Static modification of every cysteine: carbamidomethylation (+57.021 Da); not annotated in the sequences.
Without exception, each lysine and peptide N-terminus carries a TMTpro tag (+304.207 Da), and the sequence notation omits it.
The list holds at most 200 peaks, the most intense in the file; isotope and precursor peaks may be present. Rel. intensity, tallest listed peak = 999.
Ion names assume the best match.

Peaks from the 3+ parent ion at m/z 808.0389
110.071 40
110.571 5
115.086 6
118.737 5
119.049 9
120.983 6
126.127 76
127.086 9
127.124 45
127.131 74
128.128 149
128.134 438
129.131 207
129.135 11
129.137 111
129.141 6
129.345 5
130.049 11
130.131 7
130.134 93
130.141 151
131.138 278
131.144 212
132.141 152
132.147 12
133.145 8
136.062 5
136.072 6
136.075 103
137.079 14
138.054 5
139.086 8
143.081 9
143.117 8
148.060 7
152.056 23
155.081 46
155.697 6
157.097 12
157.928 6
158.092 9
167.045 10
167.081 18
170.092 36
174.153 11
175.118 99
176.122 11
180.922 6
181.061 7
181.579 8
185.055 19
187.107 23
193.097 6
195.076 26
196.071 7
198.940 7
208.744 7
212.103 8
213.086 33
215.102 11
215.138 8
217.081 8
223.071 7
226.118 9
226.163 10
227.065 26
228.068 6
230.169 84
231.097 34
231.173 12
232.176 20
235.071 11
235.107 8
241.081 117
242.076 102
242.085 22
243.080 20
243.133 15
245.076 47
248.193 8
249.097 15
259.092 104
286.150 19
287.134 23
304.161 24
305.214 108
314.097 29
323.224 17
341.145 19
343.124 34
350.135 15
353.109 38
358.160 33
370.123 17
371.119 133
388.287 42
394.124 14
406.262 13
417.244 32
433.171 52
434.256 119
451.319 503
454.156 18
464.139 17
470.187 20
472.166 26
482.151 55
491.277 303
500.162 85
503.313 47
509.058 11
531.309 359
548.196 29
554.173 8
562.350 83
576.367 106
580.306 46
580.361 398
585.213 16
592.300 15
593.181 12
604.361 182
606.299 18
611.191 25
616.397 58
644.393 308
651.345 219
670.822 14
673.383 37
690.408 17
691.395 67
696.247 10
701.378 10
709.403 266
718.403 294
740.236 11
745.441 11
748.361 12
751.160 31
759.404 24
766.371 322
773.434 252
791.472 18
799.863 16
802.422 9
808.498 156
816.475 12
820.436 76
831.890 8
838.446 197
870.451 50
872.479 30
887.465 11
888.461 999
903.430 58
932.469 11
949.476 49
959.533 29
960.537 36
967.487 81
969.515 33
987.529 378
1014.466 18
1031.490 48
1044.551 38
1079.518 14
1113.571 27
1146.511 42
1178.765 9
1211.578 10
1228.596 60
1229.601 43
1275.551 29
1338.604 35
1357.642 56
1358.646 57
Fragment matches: y1 +K at 451.319, y1++ at 226.163, y2 +E at 580.361, y3 +E at 709.403, y4 +E at 838.446, y5 +E at 967.487, b2 +PE at 531.309, b3 +I at 644.393, b4 +E at 773.434, b5 +D at 888.461, b6 +V at 987.529, b7 +G at 1044.551, y2-H2O at 562.350, y3-H2O at 691.395, y4-H2O at 820.436, y5-H2O at 949.476, b5-H2O at 870.451, b6-H2O at 969.515, b8-H3PO4 at 1113.571, b9-H3PO4 at 1228.596, b10-H3PO4 at 1357.642, a2 at 503.313, a3 at 616.397, a4 at 745.441, a6 at 959.533, VG internal at 157.097, DV-CO internal at 187.107, DV internal at 215.102, EI-CO internal at 215.138, ED-CO internal at 217.081, ED-H2O internal at 227.065, EE-CO internal at 231.097, EE-H2O internal at 241.081, EI internal at 243.133, ED internal at 245.076, EE internal at 259.092, IED internal at 358.160, cleaved tag at 305.214, reporter ion at 126.127, reporter ion at 127.124, reporter ion at 127.131, reporter ion at 128.128, reporter ion at 128.134, reporter ion at 129.131, reporter ion at 129.135, reporter ion at 129.137, reporter ion at 129.141, reporter ion at 130.131, reporter ion at 130.134, reporter ion at 130.141, reporter ion at 131.138, reporter ion at 131.144, reporter ion at 132.141, reporter ion at 132.147, reporter ion at 133.145, ED-H2O internal isotope at 228.068, EE-H2O internal isotope at 242.085, b9-H3PO4 isotope at 1229.601, b10-H3PO4 isotope at 1358.646
Proposed sequence: PEIEDVGS[Phospho]DEEEEEK
Match probability: 0.98
Runners-up: none
Molecular formula: C86[13C]14H159N18[15N]4O44P | Theoretical neutral mass: 2421.0969 Da | Explained intensity: 63% | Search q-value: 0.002 | Source protein: Heat shock protein HSP 90-alpha (Hsp90aa1, P07901) | Precursor neutral mass: 2421.095 Da | Order not shown by the fragments: P1-E2, S8-E10

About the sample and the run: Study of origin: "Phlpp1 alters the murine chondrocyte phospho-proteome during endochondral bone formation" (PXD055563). The specimen is from Mus musculus. Sample details: material: chondrocytes; extract: phosphopeptide enriched (Fe-NTA); fraction: 01. For digestion, trypsin was used. MS instrument: Orbitrap Fusion Lumos.